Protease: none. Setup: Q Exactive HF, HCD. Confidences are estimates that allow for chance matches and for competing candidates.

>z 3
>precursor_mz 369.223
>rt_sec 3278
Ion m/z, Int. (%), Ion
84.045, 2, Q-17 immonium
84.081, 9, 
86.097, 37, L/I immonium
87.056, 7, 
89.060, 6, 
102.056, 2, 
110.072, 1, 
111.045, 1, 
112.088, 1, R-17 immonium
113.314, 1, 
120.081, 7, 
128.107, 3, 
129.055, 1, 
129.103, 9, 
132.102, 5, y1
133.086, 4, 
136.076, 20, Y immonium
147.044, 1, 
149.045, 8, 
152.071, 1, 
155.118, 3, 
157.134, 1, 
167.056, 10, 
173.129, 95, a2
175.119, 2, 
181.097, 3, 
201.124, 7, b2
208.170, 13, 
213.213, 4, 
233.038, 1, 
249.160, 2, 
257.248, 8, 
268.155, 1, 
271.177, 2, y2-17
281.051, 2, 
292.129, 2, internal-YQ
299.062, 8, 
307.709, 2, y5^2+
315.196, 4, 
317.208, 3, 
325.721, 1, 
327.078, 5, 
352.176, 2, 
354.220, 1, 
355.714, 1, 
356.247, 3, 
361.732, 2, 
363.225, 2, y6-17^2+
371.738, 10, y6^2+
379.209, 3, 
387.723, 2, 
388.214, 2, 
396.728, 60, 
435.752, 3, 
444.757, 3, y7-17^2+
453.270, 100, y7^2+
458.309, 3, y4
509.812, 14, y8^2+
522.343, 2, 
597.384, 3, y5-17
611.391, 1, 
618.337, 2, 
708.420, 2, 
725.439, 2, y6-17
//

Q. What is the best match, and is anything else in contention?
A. {"SLYQRAVRL": "99%"}

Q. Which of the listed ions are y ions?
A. y1, y4, y5, y6, y7 and y8.

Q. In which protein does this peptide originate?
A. Fanconi-associated nuclease 1 (FAN1, Q9Y2M0), residues 745 to 753.

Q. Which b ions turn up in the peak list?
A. b2.

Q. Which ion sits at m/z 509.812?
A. The annotation at m/z 509.812 is y8^2+, which stands for the last 8 residues (LYQRAVRL), charge 2+.